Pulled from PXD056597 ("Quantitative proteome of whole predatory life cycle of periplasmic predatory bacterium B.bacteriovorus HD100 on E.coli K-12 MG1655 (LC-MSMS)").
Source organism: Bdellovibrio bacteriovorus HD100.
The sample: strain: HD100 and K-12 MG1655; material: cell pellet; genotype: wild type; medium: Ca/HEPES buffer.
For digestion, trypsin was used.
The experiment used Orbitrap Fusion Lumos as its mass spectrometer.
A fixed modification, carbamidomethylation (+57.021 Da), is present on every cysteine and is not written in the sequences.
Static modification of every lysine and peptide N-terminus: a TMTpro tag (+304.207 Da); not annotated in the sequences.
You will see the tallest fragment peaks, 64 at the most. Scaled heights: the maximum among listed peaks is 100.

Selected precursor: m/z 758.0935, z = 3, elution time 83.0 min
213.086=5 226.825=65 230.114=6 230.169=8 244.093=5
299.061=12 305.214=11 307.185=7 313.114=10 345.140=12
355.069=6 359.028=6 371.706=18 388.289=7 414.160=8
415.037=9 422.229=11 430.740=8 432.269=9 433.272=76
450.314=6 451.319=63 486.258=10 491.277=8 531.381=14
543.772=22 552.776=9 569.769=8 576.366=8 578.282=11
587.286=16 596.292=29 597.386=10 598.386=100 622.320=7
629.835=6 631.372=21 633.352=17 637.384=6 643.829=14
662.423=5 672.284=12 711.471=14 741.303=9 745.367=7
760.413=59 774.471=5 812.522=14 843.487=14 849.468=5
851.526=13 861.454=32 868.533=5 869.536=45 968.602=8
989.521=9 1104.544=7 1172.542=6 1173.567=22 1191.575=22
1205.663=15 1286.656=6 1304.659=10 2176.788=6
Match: QPTETQDSLVGTLFK
How sure: 99%
Monoisotopic mass: 2271.2608 Da; Mass error: -0.9 ppm; Matched intensity: 55%; Protein: Putative phosphoglycerol transferase (Bd1676, Q6MMF7); Protein positions: 145-159; Taxon: Bdellovibrio bacteriovorus; Measured neutral mass: 2271.259 Da; Order taken from the database: P2-T3
Marked peaks: 230.114 = int. TQ; 244.093 = int. QD; 305.214 = tag ion; 345.140 = int. TQD; 433.272 = b1; 451.319 = y1; 598.386 = y2; 631.372 = b3; 672.284 = int. PTETQD; 711.471 = y3; 760.413 = b4; 812.522 = y4; 851.526 = y5-H2O; 861.454 = b5; 869.536 = y5; 968.602 = y6; 989.521 = b6; 1104.544 = b7; 1173.567 = b8-H2O; 1191.575 = b8; 1286.656 = b9-H2O; 1304.659 = b9